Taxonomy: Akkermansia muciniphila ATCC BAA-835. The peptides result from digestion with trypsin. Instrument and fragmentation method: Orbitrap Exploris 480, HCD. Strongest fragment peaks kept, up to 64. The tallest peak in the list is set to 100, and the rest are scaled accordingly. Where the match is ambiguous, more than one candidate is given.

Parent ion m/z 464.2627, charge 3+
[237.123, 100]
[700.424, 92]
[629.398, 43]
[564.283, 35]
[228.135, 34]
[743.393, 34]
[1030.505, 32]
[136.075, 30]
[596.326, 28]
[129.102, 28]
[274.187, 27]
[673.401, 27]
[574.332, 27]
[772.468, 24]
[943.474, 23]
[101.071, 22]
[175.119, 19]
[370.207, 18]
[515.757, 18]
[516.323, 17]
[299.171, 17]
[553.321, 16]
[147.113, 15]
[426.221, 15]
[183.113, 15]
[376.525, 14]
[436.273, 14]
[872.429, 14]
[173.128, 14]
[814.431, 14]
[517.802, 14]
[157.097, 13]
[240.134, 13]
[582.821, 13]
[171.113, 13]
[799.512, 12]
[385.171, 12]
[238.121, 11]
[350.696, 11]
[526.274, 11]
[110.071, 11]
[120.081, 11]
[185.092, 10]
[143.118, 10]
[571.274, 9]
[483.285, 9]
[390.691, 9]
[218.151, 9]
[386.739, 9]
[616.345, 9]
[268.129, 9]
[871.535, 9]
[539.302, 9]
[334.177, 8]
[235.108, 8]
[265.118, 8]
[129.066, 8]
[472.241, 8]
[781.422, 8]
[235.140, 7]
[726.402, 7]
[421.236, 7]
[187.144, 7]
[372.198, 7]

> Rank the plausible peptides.
EGVAYVVVGKDVR (firm)

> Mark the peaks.
175.12 [y1], 274.19 [y2], 574.33 [y5], 673.40 [y6], 772.47 [y7], 386.74 [y7^2], 871.54 [y8], 436.27 [y8^2], 517.80 [y9^2], 553.32 [y10^2], 268.13 [b3-18], 136.08 [imm Y]
Likely interfering peptide: TYPSAEFGLNHR (3+, m/z 464.56): 265.12 [b2], 426.22 [y3], 539.30 [y4], 596.33 [y5], 743.39 [y6], 943.47 [y8], 1030.51 [y9]